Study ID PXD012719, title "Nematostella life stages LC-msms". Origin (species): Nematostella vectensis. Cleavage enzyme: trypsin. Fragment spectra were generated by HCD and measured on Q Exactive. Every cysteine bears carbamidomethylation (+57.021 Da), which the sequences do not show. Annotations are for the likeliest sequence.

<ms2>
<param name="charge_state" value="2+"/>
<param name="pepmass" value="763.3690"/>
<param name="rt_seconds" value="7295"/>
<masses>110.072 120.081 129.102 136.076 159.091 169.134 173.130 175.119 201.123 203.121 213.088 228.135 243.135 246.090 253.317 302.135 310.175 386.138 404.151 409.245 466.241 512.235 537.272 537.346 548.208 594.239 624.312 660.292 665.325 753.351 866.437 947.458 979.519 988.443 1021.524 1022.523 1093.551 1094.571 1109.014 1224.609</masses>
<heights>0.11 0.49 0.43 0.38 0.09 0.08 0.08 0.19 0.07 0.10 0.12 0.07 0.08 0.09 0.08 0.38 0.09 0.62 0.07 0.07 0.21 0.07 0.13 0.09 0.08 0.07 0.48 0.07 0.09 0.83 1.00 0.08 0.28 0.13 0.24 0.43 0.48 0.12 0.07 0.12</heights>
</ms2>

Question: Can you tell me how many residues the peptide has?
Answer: The peptide is 14 residues long.

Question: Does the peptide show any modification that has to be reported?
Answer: No.

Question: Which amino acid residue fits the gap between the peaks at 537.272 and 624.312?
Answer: The gap comes to 87.040. The residue that fits is serine (S), residue mass 87.032.

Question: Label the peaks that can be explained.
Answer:
ion	m/z
y1	175.119
y4	466.241
y5	537.272
y6	624.312
y7	753.351
y8	866.437
y9	979.519
y10	1093.551
y11	1224.609
b3	302.135
int NL	228.135
int LE	243.135
int MN	246.090
F immonium	120.081

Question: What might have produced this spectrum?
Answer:
* SDVMNLLESAGFSR 99%

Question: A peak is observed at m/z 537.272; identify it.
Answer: m/z 537.272 is due to y5, that is, the last 5 residues (AGFSR), charge 1+.

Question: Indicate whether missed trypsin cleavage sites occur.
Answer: No site was missed.

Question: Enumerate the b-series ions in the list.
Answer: b3.

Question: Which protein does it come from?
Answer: Structural maintenance of chromosomes protein 3 (NEMVEDRAFT_v1g50013, A7SQ80), residues 115 to 128.